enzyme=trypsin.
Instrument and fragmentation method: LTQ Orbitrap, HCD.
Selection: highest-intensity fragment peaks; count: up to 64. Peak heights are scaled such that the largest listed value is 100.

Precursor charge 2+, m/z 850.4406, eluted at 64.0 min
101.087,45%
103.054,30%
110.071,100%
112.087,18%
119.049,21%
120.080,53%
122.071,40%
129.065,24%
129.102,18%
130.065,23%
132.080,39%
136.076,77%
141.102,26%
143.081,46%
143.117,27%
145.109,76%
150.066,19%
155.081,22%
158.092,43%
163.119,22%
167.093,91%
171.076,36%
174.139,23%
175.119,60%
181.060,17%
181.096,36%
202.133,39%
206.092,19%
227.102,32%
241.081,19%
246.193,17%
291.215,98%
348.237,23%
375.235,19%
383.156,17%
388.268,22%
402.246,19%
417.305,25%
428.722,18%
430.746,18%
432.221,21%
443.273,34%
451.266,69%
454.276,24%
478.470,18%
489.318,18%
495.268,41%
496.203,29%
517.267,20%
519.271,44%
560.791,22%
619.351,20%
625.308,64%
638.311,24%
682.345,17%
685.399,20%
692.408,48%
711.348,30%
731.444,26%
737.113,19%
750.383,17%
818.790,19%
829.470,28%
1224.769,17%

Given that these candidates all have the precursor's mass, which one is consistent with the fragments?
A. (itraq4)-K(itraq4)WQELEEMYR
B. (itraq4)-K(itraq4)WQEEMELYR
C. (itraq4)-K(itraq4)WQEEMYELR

B fits best.

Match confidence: confident
What each peak is: Imm-R-NH3 at 112.087, Imm-Y at 136.076, tag ion at 145.109, y1-NH3 at 158.092, y1 at 175.119, b1 at 417.305, y3 at 451.266, b5^2 at 495.268, b6^2 at 560.791, b7^2 at 625.308, y5 at 711.348, b3 at 731.444